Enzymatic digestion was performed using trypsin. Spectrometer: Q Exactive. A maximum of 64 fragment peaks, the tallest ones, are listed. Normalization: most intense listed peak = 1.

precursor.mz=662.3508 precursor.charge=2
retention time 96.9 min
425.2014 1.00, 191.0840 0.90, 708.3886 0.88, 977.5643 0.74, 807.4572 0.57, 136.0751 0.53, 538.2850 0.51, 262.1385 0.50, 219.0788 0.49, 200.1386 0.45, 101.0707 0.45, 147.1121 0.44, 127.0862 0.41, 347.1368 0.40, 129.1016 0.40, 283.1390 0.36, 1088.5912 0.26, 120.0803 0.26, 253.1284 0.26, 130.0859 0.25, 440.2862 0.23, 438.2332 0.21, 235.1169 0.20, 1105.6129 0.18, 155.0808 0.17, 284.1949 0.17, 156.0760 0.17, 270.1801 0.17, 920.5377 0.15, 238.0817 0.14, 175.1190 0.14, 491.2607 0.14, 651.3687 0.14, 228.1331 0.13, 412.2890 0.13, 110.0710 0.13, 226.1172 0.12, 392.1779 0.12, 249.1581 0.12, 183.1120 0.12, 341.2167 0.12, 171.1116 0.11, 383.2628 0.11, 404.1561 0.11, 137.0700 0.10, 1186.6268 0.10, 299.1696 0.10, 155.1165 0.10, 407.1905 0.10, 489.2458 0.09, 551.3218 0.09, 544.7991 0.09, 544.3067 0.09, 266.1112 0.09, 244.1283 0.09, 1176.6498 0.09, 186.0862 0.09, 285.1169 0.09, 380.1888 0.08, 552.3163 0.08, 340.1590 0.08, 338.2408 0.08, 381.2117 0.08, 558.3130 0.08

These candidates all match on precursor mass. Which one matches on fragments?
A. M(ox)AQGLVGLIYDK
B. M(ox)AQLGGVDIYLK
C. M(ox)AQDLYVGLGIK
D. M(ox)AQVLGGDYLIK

M(ox)AQGLVGLIYDK, candidate A. Matching the b and y ions to the spectrum gives 14 for A, 8 for B, 6 for C and 8 for D.

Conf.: 0.99
Ions assigned: 101.0707: immonium Q | 129.1016: y1-H2O | 130.0859: y1-NH3 | 136.0751: immonium Y | 147.1121: y1 | 155.0808: b2-CH4SO | 171.1116: internal-GL | 186.0862: internal-QG | 191.0840: a2 | 219.0788: b2 | 244.1283: y2-H2O | 262.1385: y2 | 270.1801: internal-GLV | 283.1390: b3-CH4SO | 284.1949: internal-GLI | 299.1696: internal-QGL | 340.1590: b4-CH4SO | 347.1368: b3 | 383.2628: internal-LVGL | 392.1779: internal-IYD | 404.1561: b4 | 407.1905: y3-H2O | 425.2014: y3 | 538.2850: y4 | 544.3067: y10-H2O^2+ | 544.7991: y10-NH3^2+ | 651.3687: y5 | 708.3886: y6 | 807.4572: y7 | 920.5377: y8 | 977.5643: y9 | 1088.5912: y10-NH3 | 1105.6129: y10 | 1176.6498: y11